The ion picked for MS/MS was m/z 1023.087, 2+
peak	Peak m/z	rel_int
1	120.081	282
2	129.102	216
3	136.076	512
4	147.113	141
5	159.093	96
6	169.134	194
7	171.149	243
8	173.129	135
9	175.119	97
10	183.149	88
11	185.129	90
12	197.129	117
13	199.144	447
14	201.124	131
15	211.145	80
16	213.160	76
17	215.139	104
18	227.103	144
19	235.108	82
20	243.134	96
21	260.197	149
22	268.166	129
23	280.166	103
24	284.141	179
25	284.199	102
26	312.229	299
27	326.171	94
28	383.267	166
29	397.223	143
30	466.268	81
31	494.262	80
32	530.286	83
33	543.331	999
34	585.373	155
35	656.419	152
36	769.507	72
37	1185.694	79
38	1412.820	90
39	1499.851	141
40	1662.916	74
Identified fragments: no ion series assigned
Leading candidate: unidentified

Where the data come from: Enzyme used for proteolysis: trypsin. Tandem mass spectra were obtained on Q Exactive HF by means of HCD fragmentation.